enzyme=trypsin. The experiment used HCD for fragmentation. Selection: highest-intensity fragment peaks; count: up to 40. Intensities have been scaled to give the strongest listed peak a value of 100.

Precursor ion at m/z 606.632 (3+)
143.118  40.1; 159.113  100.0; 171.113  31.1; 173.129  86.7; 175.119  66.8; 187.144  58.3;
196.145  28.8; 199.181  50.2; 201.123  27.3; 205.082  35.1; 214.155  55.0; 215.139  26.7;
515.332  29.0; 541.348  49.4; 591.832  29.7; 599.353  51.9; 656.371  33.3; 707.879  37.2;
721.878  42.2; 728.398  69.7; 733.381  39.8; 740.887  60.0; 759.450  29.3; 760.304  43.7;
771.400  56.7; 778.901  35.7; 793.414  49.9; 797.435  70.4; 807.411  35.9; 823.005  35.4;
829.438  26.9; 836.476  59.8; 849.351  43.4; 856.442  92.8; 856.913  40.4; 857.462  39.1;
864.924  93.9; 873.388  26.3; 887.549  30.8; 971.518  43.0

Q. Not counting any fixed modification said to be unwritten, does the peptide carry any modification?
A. No, none to report.

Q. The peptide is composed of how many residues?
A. Residues: 16.

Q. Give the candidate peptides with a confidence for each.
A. ISRLEEQLGRMENGDA
Match confidence: 0.99

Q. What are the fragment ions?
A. 173.129 -> a2; 201.123 -> b2; 205.082 -> y2; 591.832 -> b10^2; 599.353 -> b5; 721.878 -> b12^2; 728.398 -> b6; 778.901 -> b13^2; 807.411 -> b14^2; 849.351 -> y8; 856.442 -> b7; 864.924 -> b15^2

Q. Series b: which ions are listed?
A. b2, b5, b6, b7, b10, b12, b13, b14 and b15.

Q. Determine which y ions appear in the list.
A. y2 and y8.

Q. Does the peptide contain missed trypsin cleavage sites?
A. 2 (after R3 and R10).